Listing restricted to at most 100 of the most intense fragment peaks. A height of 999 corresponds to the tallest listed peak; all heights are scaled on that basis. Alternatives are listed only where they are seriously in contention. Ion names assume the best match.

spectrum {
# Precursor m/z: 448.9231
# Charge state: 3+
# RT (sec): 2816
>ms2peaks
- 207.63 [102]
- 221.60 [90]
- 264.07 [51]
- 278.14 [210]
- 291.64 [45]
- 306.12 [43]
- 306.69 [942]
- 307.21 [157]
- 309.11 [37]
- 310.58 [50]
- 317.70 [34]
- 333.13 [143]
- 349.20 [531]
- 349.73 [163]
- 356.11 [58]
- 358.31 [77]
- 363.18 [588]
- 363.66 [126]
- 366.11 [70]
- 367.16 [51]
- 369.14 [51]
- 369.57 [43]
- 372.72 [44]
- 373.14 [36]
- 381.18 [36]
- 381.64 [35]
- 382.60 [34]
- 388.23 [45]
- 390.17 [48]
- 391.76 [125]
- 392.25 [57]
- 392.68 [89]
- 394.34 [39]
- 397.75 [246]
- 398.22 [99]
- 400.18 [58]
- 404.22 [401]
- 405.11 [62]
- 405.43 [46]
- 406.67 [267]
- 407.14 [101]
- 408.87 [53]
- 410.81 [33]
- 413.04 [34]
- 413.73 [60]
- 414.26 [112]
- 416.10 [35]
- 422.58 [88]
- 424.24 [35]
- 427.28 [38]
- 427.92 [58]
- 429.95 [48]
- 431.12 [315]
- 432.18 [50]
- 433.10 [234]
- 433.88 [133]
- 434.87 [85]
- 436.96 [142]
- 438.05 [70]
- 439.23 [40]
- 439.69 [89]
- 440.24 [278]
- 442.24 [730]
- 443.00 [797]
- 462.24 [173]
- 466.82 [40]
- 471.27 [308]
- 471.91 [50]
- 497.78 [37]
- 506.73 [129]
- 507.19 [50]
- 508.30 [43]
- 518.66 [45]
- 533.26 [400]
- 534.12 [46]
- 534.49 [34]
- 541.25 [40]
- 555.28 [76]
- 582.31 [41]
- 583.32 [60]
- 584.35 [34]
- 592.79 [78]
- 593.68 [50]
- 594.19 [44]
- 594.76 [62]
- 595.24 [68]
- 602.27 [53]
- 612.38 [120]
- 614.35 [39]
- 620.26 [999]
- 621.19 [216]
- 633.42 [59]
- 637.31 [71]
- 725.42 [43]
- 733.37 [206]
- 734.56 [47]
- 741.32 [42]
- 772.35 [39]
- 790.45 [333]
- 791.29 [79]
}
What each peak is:
- y3, 333.13
- y4, 404.22
- y5, 533.26
- y6, 620.26
- y7, 733.37
- y8, 790.45
- b1, 442.24
- b1(2+), 221.60
- b2, 555.28
- b2(2+), 278.14
- b3, 612.38
- b3(2+), 306.69
- b4, 725.42
- b4(2+), 363.18
- b5(2+), 406.67
- b6(2+), 471.27
- b7(2+), 506.73
- b5-H2O(2+), 397.75
- b6-H2O(2+), 462.24
- a1, 414.26
- parent-H2O(3+), 443.00
- y4 isotope, 405.11
- y5 isotope, 534.12
- y6 isotope, 621.19
- y7 isotope, 734.56
- y8 isotope, 791.29
Interpretation: [TMTpro]-HLGLSEASAR, 0.99
Mods: a TMTpro tag on the N-terminus
Theoretical neutral mass: 1343.7482 Da
Error: -0.5 ppm
Bond coverage: 7 of 9
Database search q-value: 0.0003
Stretches of unproven order: S8-R10

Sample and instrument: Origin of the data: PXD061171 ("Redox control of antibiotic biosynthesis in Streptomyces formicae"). Source species: Streptomyces formicae. Experimental condition: material: whole-cell biomass; medium: SFM agar; time: 5 days growth. Protease for the digest: trypsin. Precursors were fragmented using CID; instrument: Orbitrap Eclipse. Expect fragment mass errors of up to 0.5 m/z.